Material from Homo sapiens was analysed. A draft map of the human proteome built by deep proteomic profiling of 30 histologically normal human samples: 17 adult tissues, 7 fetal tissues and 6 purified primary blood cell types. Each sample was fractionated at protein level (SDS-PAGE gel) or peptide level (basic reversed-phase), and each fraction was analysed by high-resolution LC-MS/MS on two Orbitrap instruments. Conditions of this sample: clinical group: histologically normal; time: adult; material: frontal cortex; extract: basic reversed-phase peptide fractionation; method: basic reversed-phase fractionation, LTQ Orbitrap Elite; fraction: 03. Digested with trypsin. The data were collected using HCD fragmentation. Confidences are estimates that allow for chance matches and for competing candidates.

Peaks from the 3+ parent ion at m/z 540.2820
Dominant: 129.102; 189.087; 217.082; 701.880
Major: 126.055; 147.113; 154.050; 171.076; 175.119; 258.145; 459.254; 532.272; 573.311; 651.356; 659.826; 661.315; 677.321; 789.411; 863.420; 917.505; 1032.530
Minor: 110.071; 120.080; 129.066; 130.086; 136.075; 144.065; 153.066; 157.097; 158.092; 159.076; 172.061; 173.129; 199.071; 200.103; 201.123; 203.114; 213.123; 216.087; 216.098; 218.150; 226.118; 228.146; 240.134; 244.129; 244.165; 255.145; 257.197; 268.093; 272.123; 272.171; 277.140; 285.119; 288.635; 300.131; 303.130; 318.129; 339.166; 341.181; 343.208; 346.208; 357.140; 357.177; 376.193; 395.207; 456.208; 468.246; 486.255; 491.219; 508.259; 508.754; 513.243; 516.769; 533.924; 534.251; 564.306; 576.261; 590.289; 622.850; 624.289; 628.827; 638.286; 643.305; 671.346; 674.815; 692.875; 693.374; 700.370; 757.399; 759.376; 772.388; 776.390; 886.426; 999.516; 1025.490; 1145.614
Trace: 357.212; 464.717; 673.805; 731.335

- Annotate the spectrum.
  * 147.113 = y1 +K
* 218.150 = y2 +A
* 346.208 = y3 +Q
* 532.272 = y5 +GE
* 661.315 = y6 +E
* 789.411 = y7 +K
* 395.207 = y7 2+
* 917.505 = y8 +K
* 459.254 = y8 2+
* 1032.530 = y9 +D
* 516.769 = y9 2+
* 1145.614 = y10 +L
* 573.311 = y10 2+
* 622.850 = y11 2+ +V
* 651.356 = y12 2+ +G
* 701.880 = y13 2+ +T
* 217.082 = b2 +SE
* 318.129 = b3 +T
* 129.102 = y1-H2O
* 130.086 = y1-NH3
* 201.123 = y2-NH3
* 643.305 = y6-H2O
* 772.388 = y7-NH3
* 508.259 = y9-NH3 2+
* 564.306 = y10-H2O 2+
* 692.875 = y13-H2O 2+
* 757.399 = y14-H2O 2+
* 199.071 = b2-H2O
* 357.140 = b4-H2O
* 456.208 = b5-H2O
* 189.087 = a2
* 157.097 = GV internal
* 159.076 = TG internal
* 200.103 = QA internal
* 240.134 = KE-H2O internal
* 244.129 = DK internal
* 257.197 = KK internal
* 258.145 = KE internal
* 357.212 = LDK internal
* 693.374 = y13-H2O 2+ isotope

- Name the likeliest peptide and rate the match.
  * SETGVLDKKEGEQAK, probability 99%

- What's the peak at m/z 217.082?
  The m/z 217.082 peak is b2, meaning the first 2 residues (SE), charge 1+.

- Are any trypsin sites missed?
  It contains 2, located after K8 and K9.

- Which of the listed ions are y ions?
  y1, y2, y3, y5, y6, y7, y8, y9, y10, y11, y12 and y13.

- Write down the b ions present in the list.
  b2 and b3.